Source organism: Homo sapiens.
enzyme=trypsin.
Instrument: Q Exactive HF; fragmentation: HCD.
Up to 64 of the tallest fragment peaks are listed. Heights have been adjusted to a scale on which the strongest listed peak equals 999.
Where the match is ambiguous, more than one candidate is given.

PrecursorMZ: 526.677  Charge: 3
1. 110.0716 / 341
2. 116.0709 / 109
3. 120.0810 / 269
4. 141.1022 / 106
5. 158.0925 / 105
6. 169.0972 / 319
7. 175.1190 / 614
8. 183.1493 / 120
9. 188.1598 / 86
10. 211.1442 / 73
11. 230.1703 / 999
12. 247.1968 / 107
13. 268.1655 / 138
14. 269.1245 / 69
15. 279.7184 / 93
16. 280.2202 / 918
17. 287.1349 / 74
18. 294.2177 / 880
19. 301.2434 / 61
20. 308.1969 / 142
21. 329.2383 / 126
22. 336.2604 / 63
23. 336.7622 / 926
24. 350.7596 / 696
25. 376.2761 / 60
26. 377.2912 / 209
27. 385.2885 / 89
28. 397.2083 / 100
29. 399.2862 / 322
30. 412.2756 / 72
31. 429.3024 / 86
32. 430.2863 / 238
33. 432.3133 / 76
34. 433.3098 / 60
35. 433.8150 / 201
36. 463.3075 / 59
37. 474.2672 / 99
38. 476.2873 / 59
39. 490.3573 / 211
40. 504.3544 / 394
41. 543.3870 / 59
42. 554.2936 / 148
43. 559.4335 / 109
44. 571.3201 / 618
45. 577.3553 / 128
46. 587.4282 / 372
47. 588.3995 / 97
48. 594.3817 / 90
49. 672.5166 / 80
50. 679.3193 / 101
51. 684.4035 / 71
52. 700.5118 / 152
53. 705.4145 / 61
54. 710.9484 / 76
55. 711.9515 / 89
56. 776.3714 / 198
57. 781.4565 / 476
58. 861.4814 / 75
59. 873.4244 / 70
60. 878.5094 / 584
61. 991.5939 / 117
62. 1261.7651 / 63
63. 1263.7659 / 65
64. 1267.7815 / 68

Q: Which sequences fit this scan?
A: (tmt)-K(tmt)LPPLPAVER, firm

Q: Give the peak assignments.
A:
141.1022,internal PA-CO
158.0925,y1-NH3
169.0972,internal PA
175.1190,y1
183.1493,internal LP-CO
211.1442,internal LP
230.1703,intact tag
268.1655,internal PAV
287.1349,y2-NH3
294.2177,b1^2
308.1969,internal LPP
350.7596,b2^2
397.2083,internal PAVE
399.2862,b3^2
474.2672,y4
476.2873,internal PPLPA
504.3544,b5^2
554.2936,y5-NH3
559.4335,a1
571.3201,y5
587.4282,b1
588.3995,b7^2
672.5166,a2
684.4035,y6
700.5118,b2
781.4565,y7
861.4814,y8-NH3
878.5094,y8
991.5939,y9
Likely also present: (tmt)-VTFQPPSSIGC(cam)R, charge 3, m/z 526.62; its peaks: b2 430.2863, b3 577.3553, y6 679.3193, b4 705.4145, y7 776.3714, y8 873.4244